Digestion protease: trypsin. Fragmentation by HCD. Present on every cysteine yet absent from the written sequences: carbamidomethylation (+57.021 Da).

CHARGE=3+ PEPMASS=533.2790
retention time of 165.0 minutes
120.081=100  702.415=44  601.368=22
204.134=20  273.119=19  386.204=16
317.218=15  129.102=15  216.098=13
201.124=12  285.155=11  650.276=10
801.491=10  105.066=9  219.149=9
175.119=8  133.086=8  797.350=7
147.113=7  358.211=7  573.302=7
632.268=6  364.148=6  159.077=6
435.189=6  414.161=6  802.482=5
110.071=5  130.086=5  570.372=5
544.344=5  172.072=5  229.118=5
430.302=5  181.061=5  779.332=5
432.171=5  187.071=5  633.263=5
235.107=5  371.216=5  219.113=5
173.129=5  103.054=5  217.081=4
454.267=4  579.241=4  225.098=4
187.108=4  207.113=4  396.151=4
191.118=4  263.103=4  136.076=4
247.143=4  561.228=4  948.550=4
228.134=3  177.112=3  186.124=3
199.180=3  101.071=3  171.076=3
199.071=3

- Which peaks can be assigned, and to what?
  [(120.08, "imm(F)"), (702.42, "y7"), (601.37, "y6"), (204.13, "y2"), (273.12, "int TGN"), (386.20, "int TGNL"), (317.22, "y3"), (129.10, "y1-18"), (216.10, "b2"), (201.12, "int VT"), (285.16, "int GNL"), (650.28, "b6"), (801.49, "y8"), (219.15, "int FV-28"), (797.35, "b7"), (147.11, "y1"), (632.27, "b6-18"), (364.15, "int TDF"), (159.08, "int TG"), (435.19, "int TDFA"), (414.16, "b4-18"), (130.09, "y1-17"), (544.34, "y5"), (172.07, "int GN"), (430.30, "y4"), (779.33, "b7-18"), (432.17, "b4"), (235.11, "int DF-28"), (219.11, "int FA"), (173.13, "int VT-28"), (217.08, "int TD"), (579.24, "b5"), (187.11, "y2-17"), (191.12, "int FA-28"), (263.10, "int DF"), (247.14, "int FV"), (561.23, "b5-18"), (948.55, "y9"), (228.13, "int NL"), (186.12, "y2-18"), (101.07, "imm(Q)"), (199.07, "b2-17")]

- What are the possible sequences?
  SQTDFAFVTGNLIGK [0.99]

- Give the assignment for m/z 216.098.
  Assignment for m/z 216.098: b2, i.e. the first 2 residues (SQ), charge 1+.

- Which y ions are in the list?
  y1, y2, y3, y4, y5, y6, y7, y8 and y9.

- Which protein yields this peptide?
  Platelet-activating factor acetylhydrolase 2, cytoplasmic (PAFAH2, Q99487), residues 316 to 330.